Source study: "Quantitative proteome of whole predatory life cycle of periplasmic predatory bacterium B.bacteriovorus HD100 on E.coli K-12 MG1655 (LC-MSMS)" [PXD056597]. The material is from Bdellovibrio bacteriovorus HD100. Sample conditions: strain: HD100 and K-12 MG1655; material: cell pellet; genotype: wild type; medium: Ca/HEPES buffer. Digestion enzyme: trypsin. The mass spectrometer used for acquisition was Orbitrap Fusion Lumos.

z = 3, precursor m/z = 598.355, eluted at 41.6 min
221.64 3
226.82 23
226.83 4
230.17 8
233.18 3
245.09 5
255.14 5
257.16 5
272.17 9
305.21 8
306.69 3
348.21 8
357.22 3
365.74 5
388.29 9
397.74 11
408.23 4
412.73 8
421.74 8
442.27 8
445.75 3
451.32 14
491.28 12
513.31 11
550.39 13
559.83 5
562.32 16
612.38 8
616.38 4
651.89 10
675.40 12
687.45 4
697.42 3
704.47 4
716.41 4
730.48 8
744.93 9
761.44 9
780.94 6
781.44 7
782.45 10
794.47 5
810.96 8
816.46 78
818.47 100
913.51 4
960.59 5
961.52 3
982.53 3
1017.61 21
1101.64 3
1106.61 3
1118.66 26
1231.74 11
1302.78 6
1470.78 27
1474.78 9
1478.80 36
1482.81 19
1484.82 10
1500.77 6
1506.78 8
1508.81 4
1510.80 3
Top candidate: [TMTpro]-GEALTGGAQK[TMTpro]PR
Confidence: confident
PTMs: a TMTpro tag on the N-terminus and a TMTpro tag on K10 | Elemental formula: C65[13C]14H135N19[15N]4O23 | Calculated monoisotopic mass: 1792.0452 Da | Intensity explained: 24% | Cleavages seen: 8 of 11 | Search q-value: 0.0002 | Protein match: Ribonuclease 3 (rnc, Q6MLR5) | Protein's organism: Bdellovibrio bacteriovorus | Precursor neutral mass: 1792.043 Da
Fragment matches: y_2-NH3 = 255.14 | y_2 = 272.17 | tag ion = 305.21 | b_2 = 491.28 | y_8^2+ = 559.83 | b_3 = 562.32 | y_9^2+ = 616.38 | y_10^2+ = 651.89 | b_4 = 675.40 | y_3-NH3 = 687.45 | y_3 = 704.47 | y_11^2+ = 716.41 | b_10^2+ = 761.44 | y_6 = 960.59 | y_7 = 1017.61 | y_8-NH3 = 1101.64 | y_8 = 1118.66 | y_9 = 1231.74 | y_10 = 1302.78